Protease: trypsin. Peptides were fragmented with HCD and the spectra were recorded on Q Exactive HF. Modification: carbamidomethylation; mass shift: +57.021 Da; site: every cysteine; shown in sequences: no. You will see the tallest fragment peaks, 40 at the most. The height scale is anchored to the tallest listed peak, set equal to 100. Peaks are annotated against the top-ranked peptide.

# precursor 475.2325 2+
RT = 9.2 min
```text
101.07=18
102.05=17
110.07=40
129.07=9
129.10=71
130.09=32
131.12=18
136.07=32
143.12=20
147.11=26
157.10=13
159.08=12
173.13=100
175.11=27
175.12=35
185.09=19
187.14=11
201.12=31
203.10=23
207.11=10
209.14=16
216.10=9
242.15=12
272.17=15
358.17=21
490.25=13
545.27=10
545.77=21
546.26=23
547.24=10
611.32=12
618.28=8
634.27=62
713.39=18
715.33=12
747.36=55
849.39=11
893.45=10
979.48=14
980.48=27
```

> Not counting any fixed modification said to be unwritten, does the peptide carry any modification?
No reportable modification.

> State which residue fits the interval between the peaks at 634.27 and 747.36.
Gap of 113.09 observed, consistent with residue mass 113.08 for leucine or isoleucine (L/I).

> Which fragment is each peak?
y_1+ 175.12; y_4+ 547.24; y_5+ 634.27; y_6+ 747.36; b_2+ 203.10; b_2-H2O+ 185.09; a_2+ 175.11; immonium Q 101.07; immonium E 102.05

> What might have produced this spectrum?
TTLSQEDR - 0.99

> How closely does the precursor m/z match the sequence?
The expected m/z is 475.2329, making the error -0.8 ppm.

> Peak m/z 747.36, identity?
The signal at m/z 747.36 corresponds to y_6+, namely the last 6 residues (LSQEDR), charge 1+.